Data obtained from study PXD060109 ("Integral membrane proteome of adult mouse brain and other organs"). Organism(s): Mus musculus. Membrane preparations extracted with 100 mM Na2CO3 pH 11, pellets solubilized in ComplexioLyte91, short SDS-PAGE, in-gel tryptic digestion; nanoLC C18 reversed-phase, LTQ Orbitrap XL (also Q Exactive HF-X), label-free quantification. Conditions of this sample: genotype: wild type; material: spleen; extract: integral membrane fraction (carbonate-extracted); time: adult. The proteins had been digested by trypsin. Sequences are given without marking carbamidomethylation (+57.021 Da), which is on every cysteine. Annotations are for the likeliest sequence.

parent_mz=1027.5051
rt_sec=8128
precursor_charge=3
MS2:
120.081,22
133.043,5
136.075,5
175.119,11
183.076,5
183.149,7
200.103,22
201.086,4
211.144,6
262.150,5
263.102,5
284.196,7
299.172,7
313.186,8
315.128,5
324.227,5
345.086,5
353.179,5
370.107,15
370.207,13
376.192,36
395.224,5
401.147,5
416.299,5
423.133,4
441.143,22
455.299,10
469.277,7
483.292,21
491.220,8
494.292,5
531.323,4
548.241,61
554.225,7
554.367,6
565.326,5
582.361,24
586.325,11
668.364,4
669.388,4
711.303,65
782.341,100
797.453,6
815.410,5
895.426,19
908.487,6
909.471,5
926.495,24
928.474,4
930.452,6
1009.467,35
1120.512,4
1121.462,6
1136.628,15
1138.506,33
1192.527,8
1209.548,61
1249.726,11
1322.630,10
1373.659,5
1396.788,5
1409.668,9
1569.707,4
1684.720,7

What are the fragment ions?
782.341 = y7, 711.303 = y6, 1209.548 = y11, 548.241 = y5, 376.192 = y3, 1009.467 = y9, 1138.506 = y10, 926.495 = b9, 582.361 = b6, 120.081 = F immonium, 200.103 = b2, 483.292 = b5, 895.426 = y8, 1136.628 = b11, 370.207 = b4, 586.325 = int. PILFD, 1249.726 = b12, 175.119 = y1, 1322.630 = y12, 455.299 = a5, 1409.668 = y13, 1192.527 = y11-NH3, 313.186 = b3, 491.220 = y4, 1684.720 = y15, 183.149 = int. PI-CO, 284.196 = int. LGI, 299.172 = int. QLG, 554.367 = a6, 797.453 = b8, 908.487 = b9-H2O, 211.144 = int. PI, 315.128 = int. AEN, 133.043 = C(cam) immonium, 262.150 = y2, 1396.788 = b13, 263.102 = int. FD, 183.076 = b2-NH3, 353.179 = b4-NH3, 909.471 = b9-NH3, 324.227 = int. PIL, 136.075 = Y immonium, 201.086 = int. AE, 423.133 = int. FDC, 1120.512 = y10-H2O, 1569.707 = y14, 669.388 = b7

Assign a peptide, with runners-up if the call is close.
1) AQLGIVSQEPILFDCSIAENIAYGDNSR - 99%

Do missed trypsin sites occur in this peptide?
No missed sites.

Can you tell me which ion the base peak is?
Assignment for m/z 782.341: y7, i.e. the last 7 residues (AYGDNSR), charge 1+.

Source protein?
Phosphatidylcholine translocator ABCB4 (Abcb4, P21440), residues 1107 to 1134 (shared; other genes: 1).